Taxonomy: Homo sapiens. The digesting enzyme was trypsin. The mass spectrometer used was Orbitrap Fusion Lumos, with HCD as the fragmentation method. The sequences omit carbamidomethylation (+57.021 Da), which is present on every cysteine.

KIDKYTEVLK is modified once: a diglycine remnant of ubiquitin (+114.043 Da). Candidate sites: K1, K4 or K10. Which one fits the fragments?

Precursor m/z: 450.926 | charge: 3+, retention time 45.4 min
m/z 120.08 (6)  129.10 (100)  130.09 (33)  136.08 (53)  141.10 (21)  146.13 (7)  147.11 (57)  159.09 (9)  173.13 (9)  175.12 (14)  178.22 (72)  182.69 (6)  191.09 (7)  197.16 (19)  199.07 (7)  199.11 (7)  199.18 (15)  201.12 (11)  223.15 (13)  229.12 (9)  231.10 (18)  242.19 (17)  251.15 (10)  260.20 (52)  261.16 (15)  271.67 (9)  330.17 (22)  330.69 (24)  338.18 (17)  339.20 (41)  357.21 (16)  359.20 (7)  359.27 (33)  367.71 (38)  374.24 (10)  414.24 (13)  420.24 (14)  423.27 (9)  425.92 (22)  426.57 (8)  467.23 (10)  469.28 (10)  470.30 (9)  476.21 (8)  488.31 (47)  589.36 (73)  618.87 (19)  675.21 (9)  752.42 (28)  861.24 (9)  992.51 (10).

The modification resides on K4; written in full, KIDK(gg)YTEVLK. What is seen for b2+ at 242.19 and b3+ at 357.21 fits K4 and does not fit K1. Agreement with y1+ at 147.11, y2+ at 260.20 and y5+ at 589.36 is found for K4 but not for K10.

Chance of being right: 0.95
Fragment ions: 129.10 is y1-H2O+ | 130.09 is y1-NH3+ | 136.08 is imm. Y | 147.11 is y1+ | 201.12 is internal-ID-CO | 229.12 is internal-ID | 231.10 is internal-TE | 242.19 is b2+ | 260.20 is y2+ | 330.17 is internal-TEV | 339.20 is b3-H2O+ | 357.21 is b3+ | 359.27 is y3+ | 367.71 is y6-H2O++ | 470.30 is y4-H2O+ | 488.31 is y4+ | 589.36 is y5+ | 752.42 is y6+ | 992.51 is b7+